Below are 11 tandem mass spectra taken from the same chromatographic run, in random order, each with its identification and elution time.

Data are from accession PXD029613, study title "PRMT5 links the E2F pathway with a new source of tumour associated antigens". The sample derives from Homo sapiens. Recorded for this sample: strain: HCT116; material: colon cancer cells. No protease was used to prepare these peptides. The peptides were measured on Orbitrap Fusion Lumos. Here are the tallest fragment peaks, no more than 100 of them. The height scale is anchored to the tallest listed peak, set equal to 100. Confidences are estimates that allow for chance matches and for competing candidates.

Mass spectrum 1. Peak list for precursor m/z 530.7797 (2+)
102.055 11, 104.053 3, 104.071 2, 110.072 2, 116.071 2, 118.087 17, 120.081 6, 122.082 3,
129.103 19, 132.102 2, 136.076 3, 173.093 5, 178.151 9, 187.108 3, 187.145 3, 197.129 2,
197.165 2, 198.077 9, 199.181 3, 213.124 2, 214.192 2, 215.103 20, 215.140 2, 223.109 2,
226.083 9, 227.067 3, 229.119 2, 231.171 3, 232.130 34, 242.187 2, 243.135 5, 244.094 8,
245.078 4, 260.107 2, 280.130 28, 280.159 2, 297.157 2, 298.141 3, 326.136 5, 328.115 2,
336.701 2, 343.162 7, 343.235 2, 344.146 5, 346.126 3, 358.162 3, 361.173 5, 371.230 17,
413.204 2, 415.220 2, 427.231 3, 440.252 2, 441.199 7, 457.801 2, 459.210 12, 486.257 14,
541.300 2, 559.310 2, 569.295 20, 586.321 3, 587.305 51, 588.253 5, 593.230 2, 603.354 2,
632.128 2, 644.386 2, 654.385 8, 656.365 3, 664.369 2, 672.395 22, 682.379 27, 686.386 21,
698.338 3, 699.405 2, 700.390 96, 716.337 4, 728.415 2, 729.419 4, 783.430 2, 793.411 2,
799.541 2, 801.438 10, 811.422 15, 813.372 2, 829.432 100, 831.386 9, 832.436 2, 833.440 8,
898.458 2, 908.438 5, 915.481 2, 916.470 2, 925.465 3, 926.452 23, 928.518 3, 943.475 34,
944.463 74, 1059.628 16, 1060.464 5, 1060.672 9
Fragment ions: imm(E) 102.055 | y1 118.087 | a2 187.145 | b2-H2O 197.129 | y2-NH3 215.103 | b2 215.140 | internal-EN-H2O 226.083 | y2 232.130 | internal-EL 243.135 | internal-EN 244.094 | y3-H2O 343.162 | y3-NH3 344.146 | y3 361.173 | internal-KEL 371.230 | b7 2+ 415.220 | b4-H2O 440.252 | internal-DKEL 486.257 | a5 559.310 | b5-H2O 569.295 | b5 587.305 | a6 672.395 | b6-H2O 682.379 | b6 700.390 | a7 801.438 | b7-H2O 811.422 | b7 829.432 | a8 915.481 | b8-H2O 925.465 | b8-NH3 926.452 | b8 943.475
Candidate: ITDKELENV [95%]
Eluted at 50.4 min

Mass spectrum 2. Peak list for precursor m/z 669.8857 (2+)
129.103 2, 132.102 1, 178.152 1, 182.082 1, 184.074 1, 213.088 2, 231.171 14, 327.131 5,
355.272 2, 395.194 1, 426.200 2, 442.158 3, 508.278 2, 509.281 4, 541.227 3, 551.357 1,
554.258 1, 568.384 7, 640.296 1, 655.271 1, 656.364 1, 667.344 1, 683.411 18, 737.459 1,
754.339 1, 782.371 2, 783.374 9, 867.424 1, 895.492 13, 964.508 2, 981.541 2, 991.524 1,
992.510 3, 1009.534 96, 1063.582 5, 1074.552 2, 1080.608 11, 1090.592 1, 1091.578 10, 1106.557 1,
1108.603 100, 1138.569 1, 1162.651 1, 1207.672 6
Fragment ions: y1 132.102 | internal-DP 213.088 | y2 231.171 | internal-PDN 327.131 | b3 355.272 | internal-NVDP 426.200 | internal-DPDN 442.158 | b5-NH3 551.357 | b5 568.384 | y6 656.364 | b6 683.411 | b8 895.492 | a9 981.541 | b9-H2O 991.524 | b9-NH3 992.510 | b9 1009.534 | a10 1080.608 | b10-H2O 1090.592 | b10-NH3 1091.578 | b10 1108.603 | b11 1207.672
Candidate: KLLNVDPDNVVL [99%]
Eluted at 73.1 min

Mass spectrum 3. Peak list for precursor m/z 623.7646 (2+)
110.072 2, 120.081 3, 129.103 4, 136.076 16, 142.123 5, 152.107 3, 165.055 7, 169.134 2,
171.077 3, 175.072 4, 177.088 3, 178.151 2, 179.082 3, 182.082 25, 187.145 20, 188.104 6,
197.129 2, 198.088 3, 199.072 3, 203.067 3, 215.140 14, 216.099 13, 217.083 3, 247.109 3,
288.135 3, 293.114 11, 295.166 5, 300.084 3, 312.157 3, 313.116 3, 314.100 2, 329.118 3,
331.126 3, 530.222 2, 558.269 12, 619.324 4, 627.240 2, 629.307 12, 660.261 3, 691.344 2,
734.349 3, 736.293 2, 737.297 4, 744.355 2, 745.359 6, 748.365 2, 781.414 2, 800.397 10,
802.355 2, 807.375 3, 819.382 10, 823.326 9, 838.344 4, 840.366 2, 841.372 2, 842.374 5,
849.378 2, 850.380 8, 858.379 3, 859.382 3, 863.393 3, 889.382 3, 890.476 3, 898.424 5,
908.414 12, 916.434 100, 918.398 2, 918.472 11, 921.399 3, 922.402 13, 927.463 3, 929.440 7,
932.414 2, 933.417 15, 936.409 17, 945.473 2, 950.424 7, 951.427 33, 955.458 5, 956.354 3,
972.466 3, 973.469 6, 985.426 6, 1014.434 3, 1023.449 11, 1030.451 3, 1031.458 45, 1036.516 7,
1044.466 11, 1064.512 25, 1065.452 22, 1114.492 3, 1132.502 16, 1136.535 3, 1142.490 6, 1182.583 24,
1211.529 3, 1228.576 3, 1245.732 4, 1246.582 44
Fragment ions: imm(Y) 136.076 | a2 175.072 | y1 182.082 | b2 203.067 | y2-H2O 293.114 | b3-H2O 300.084 | b6 660.261 | y6 800.397 | b7 823.326 | a8 908.414 | b8-H2O 918.398 | y7 929.440 | b8 936.409 | y8 1044.466 | b9 1065.452
Candidate: DSDEGRYIEY [99%]
Eluted at 54.9 min

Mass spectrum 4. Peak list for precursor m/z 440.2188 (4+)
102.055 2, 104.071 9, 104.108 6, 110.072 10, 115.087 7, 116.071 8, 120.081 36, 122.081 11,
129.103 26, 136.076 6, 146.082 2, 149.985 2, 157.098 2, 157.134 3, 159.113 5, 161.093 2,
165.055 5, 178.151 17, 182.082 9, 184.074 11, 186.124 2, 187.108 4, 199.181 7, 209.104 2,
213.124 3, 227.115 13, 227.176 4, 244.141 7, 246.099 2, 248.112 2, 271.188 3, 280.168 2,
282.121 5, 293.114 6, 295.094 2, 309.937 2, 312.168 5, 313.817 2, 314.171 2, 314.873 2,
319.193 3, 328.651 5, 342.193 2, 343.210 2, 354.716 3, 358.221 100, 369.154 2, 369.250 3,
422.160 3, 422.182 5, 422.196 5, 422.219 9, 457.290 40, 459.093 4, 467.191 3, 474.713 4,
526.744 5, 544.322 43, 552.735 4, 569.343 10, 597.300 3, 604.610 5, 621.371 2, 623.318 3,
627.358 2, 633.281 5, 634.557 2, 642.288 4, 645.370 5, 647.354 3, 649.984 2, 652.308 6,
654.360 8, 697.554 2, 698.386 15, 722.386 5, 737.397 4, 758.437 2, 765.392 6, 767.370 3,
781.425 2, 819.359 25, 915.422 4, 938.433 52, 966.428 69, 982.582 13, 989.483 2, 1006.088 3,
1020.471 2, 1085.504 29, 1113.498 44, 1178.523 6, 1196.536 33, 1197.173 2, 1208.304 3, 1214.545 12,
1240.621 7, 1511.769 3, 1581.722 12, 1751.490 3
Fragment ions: imm(H) 110.072 | y1 115.087 | imm(F) 120.081 | imm(Y) 136.076 | internal-SV-CO 159.113 | internal-SV 187.108 | internal-SR 244.141 | y2 271.188 | b3 282.121 | b6 2+ 328.651 | internal-VSR 343.210 | y3 358.221 | b4 369.154 | y4 457.290 | b8-H2O 2+ 474.713 | y5 544.322 | y6-H2O 627.358 | b11-H2O 2+ 642.288 | y6 645.370 | b7 819.359 | a8 938.433 | b8 966.428 | a9 1085.504 | b9 1113.498 | b10-H2O 1196.536 | b10 1214.545
Candidate: GSHSMRYFFTSVSRP-[Amidated] [99%]
Eluted at 47.5 min

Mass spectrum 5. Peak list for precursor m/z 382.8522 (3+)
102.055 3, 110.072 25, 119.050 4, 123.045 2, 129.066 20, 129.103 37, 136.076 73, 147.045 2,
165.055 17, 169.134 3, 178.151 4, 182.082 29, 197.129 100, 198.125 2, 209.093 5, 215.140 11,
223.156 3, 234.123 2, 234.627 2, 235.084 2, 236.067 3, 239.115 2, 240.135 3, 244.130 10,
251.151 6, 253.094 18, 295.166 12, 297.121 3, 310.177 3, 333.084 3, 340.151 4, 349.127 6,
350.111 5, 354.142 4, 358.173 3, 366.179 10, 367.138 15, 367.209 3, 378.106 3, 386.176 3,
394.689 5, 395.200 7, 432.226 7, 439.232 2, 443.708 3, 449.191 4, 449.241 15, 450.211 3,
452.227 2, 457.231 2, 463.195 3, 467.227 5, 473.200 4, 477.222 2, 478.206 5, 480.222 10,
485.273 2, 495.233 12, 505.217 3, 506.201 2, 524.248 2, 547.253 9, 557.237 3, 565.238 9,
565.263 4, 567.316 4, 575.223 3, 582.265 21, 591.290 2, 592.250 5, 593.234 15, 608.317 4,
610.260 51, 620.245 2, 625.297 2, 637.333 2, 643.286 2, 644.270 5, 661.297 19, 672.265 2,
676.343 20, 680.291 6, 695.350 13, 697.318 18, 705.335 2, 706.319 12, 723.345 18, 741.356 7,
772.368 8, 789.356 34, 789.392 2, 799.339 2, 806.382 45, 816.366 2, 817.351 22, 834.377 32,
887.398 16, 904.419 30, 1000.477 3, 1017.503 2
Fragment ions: a1 102.055 | imm(H) 110.072 | imm(Y) 136.076 | y1 182.082 | a2 215.140 | b4-H2O 2+ 234.627 | y2 295.166 | b3-H2O 340.151 | internal-DKN 358.173 | internal-DHL 366.179 | internal-NDH 367.138 | y6 2+ 395.200 | y3 432.226 | y7-H2O 2+ 443.708 | internal-DKND 473.200 | internal-NDHL 480.222 | internal-KNDH 495.233 | y4 547.253 | y5-H2O 643.286 | y5-NH3 644.270 | y5 661.297 | b6-H2O 697.318 | y6-NH3 772.368 | y6 789.392 | b7-H2O 834.377 | y7-NH3 887.398 | y7 904.419 | y8-NH3 1000.477 | y8 1017.503
Candidate: EIDKNDHLY [99%]
Eluted at 36.0 min

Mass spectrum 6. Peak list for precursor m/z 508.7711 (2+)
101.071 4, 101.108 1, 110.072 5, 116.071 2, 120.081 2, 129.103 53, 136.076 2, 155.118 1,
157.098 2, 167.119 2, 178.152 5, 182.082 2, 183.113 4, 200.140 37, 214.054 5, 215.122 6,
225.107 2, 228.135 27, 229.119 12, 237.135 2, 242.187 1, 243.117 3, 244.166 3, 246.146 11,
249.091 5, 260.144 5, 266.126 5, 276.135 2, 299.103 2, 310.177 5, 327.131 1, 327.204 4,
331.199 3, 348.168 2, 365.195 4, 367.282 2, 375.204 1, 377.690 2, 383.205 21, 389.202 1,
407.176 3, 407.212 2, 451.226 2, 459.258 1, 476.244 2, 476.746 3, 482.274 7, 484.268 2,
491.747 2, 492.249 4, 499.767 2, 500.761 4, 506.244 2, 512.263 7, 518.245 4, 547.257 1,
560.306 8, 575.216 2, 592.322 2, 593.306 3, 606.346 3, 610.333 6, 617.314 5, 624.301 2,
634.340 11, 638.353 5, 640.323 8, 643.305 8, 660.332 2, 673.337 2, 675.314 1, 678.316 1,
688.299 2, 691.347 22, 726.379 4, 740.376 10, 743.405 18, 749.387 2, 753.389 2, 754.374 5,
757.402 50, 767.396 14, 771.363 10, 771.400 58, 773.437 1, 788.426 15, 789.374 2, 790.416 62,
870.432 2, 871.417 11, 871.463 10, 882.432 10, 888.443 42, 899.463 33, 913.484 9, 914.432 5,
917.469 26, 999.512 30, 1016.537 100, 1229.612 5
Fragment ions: imm(Q) 101.071 | a1 101.108 | imm(H) 110.072 | imm(F) 120.081 | y2-H2O 228.135 | y2-NH3 229.119 | b2-NH3 243.117 | y2 246.146 | b2 260.144 | y3-H2O 365.195 | internal-FQV 375.204 | b6-NH3 2+ 377.690 | y3 383.205 | b3-H2O 389.202 | internal-MFQ 407.176 | b3 407.212 | y4 482.274 | parent-H2O 2+ 499.767 | internal-MFQV 506.244 | internal-FQVH 512.263 | b4-NH3 518.245 | y5-NH3 593.306 | a5 606.346 | y5 610.333 | b5-NH3 617.314 | b5 634.340 | y6-NH3 740.376 | a6 743.405 | b6-H2O 753.389 | b6-NH3 754.374 | y6 757.402 | b6 771.400 | y7-NH3 871.417 | a7 871.463 | b7-NH3 882.432 | y7 888.443 | b7 899.463 | parent 1016.537
Candidate: KMFQVHQV [99%]
Eluted at 36.4 min

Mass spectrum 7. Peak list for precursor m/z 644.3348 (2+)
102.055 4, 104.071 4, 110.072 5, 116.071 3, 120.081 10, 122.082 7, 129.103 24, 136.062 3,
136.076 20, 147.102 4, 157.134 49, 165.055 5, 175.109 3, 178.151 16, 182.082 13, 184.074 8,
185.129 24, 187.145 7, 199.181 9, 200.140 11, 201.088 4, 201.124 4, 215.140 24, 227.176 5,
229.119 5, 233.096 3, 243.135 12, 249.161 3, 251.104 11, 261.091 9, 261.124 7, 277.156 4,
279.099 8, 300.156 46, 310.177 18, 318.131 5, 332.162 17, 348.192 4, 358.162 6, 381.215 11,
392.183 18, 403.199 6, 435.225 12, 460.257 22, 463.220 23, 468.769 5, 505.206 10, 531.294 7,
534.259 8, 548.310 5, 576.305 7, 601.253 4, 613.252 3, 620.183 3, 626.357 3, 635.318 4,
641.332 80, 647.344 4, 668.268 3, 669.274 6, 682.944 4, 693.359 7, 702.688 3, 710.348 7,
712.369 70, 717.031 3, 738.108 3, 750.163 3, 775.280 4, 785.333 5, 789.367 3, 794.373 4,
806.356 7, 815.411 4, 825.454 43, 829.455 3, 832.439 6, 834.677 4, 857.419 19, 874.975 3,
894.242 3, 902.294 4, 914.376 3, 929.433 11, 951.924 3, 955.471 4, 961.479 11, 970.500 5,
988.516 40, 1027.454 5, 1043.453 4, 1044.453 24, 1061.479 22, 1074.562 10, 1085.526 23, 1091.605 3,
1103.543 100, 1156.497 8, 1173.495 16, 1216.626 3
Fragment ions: imm(Y) 136.076 | a2 157.134 | y1 182.082 | b2 185.129 | internal-AK 200.140 | internal-LD-CO 201.124 | internal-LD 229.119 | internal-YL-CO 249.161 | internal-DY-CO 251.104 | internal-PY 261.124 | internal-YL 277.156 | internal-DY 279.099 | b3 300.156 | y2 310.177 | internal-APY 332.162 | internal-YLA 348.192 | y3 381.215 | internal-LDY 392.183 | internal-APYA 403.199 | a4 435.225 | internal-PYAK 460.257 | b4 463.220 | a5 548.310 | b5 576.305 | y5 641.332 | b6 647.344 | y6 712.369 | y7 825.454 | y8 988.516 | y9-H2O 1085.526 | y9 1103.543 | y10 1216.626
Candidate: ALDYLAPYAKY [99%]
Likely co-fragmented peptide: TTDLFGRDLSY (2+, m/z 644.32): b3 318.131 | y6 710.348 | y7 857.419 | y8 970.500
Eluted at 68.7 min

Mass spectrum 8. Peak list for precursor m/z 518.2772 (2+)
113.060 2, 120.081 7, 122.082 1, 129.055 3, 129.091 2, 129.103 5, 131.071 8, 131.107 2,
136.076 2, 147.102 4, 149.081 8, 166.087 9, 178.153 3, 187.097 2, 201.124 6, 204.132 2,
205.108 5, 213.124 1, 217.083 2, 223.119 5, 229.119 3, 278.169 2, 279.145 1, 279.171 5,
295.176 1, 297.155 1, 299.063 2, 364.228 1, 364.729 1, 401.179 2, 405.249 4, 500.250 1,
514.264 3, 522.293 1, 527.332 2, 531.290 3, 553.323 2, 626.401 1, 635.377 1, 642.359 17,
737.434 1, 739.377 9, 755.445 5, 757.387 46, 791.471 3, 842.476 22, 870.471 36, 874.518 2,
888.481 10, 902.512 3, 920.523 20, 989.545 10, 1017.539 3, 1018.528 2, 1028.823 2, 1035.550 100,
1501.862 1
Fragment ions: imm(F) 120.081 | y1 166.087 | a2 217.083 | y2 279.171 | b3 401.179 | b4 514.264 | y4 522.293 | internal-ERLK 527.332 | y5 635.377 | b5 642.359 | b6-H2O 739.377 | b6 757.387 | a7 842.476 | b7 870.471 | y7-H2O 902.512 | y7 920.523 | parent 1035.550
Candidate: DERLKDLF [99%]
Eluted at 58.5 min

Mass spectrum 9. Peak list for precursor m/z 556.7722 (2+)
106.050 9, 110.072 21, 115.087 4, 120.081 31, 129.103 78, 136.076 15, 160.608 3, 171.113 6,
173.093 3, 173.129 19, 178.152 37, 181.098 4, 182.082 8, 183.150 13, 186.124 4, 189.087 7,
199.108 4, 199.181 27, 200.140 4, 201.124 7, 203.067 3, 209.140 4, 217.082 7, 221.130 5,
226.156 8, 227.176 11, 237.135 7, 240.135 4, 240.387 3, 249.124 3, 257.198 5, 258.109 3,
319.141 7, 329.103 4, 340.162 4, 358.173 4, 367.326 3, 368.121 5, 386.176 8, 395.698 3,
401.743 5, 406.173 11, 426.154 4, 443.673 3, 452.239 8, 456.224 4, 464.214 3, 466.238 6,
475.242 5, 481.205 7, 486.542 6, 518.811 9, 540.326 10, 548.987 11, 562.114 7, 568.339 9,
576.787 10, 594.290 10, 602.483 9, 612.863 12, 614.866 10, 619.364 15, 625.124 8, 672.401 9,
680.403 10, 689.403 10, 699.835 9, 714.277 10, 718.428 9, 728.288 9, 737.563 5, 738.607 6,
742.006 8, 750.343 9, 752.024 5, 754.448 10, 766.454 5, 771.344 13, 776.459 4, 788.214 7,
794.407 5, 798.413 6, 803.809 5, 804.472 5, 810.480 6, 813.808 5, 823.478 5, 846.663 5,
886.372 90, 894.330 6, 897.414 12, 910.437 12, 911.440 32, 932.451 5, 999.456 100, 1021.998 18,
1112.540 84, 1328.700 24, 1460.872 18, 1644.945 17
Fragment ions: imm(H) 110.072 | imm(Y) 136.076 | y1 182.082 | a2 199.181 | b2 227.176 | y2 319.141 | internal-DDH 368.121 | y6 2+ 386.176 | y3 406.173 | b8 2+ 466.238 | internal-HISH 475.242 | internal-LDDH 481.205 | b5 594.290 | y6 771.344 | b7 794.407 | y7 886.372 | y8 999.456 | parent 1112.540
Candidate: ILDDHISHY [99%]
Eluted at 43.7 min

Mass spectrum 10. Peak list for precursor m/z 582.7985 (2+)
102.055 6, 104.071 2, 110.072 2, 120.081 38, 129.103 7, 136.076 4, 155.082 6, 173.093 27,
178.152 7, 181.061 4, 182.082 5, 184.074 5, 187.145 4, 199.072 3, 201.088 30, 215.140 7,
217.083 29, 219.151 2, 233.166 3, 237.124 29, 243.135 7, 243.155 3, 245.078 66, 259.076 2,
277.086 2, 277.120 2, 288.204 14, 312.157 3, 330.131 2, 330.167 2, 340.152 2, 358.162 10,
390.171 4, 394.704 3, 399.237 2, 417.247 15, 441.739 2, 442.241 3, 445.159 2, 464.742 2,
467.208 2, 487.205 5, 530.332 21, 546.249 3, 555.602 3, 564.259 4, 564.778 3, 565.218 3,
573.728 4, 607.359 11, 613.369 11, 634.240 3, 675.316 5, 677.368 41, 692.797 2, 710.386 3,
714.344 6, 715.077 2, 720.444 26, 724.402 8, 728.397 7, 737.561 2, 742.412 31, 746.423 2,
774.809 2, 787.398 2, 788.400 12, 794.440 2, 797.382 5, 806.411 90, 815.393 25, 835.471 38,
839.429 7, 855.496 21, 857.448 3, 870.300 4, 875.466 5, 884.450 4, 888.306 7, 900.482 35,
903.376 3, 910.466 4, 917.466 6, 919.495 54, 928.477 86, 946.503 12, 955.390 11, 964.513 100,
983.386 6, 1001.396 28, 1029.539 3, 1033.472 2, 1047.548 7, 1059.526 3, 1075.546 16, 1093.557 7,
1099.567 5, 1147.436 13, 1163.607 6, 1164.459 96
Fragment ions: imm(E) 102.055 | imm(F) 120.081 | a2 173.093 | b2 201.088 | y2 237.124 | b3 330.131 | internal-EDL-H2O 340.152 | internal-EDL 358.162 | b4 445.159 | b8 2+ 464.742 | internal-EEDL 487.205 | y5 607.359 | b6 714.344 | y6 720.444 | a7 787.398 | b7-H2O 797.382 | b7 815.393 | y7 835.471 | a8 900.482 | b8-H2O 910.466 | b8 928.477 | y8-H2O 946.503 | y8 964.513 | a9 1047.548 | b9 1075.546 | y9 1093.557
Candidate: AEEDLRTLFA [99%]
Eluted at 72.2 min

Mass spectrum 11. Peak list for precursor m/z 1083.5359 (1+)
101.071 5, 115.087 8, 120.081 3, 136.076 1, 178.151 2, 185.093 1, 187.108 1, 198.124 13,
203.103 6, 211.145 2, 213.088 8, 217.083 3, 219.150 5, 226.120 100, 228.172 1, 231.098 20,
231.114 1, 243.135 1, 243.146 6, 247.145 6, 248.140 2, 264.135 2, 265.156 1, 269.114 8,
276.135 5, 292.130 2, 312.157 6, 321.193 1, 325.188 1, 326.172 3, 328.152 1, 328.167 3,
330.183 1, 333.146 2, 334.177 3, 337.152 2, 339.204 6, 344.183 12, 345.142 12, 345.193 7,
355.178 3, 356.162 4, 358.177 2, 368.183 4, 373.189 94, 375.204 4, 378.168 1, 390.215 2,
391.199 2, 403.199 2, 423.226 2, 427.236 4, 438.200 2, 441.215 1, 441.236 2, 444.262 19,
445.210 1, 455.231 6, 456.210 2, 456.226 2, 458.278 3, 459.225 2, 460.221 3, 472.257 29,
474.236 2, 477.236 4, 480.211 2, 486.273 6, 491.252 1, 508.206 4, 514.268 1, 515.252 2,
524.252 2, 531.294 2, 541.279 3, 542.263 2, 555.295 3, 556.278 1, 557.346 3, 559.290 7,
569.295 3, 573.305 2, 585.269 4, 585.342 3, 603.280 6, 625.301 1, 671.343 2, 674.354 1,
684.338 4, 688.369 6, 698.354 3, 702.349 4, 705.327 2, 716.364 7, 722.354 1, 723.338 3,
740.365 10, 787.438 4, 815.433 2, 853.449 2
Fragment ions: imm(Q) 101.071 | imm(F) 120.081 | imm(Y) 136.076 | a2 203.103 | b2 231.098 | y2 269.114 | b3 344.183 | y3 368.183 | b4-H2O 423.226 | b4 441.236 | y4 515.252 | b5 569.295 | y5-H2O 625.301 | a6 688.369 | b6-H2O 698.354 | b6 716.364 | y6-H2O 722.354 | y6-NH3 723.338 | y6 740.365 | a7 787.438 | b7 815.433 | y7 853.449
Candidate: TELPQFVSY [99%]
Eluted at 79.7 min